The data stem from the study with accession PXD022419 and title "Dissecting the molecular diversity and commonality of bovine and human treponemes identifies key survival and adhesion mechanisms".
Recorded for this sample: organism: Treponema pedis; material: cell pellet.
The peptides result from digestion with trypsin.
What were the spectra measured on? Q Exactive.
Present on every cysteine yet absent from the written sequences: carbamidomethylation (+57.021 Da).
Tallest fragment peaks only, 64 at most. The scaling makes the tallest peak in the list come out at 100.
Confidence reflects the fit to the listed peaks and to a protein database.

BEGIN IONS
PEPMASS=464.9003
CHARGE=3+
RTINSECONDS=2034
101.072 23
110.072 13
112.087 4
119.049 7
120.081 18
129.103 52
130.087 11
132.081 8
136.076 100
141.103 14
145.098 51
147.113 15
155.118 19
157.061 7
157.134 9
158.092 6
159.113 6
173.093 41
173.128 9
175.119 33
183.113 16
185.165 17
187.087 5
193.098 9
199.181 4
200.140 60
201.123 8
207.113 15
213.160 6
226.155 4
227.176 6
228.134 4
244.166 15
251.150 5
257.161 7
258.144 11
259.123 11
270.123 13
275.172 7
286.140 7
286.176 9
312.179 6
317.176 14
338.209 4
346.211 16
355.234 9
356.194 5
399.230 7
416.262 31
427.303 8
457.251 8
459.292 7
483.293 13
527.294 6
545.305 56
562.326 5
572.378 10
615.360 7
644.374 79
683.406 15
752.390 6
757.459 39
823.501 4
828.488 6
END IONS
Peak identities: 101.072 (immonium Q), 110.072 (immonium H), 112.087 (immonium R-NH3), 120.081 (immonium F), 136.076 (immonium Y), 158.092 (y1-NH3), 175.119 (y1), 207.113 (a2), 312.179 (y2), 545.305 (y4-NH3), 562.326 (y4)
Sequence: YAGYTFQHLHR (80%) or other (20%)
Looks chimeric with: NIQLLAQK (2+), giving 147.113 (y1), 228.134 (b2), 275.172 (y2), 346.211 (y3), 356.194 (b3), 459.292 (y4), 572.378 (y5)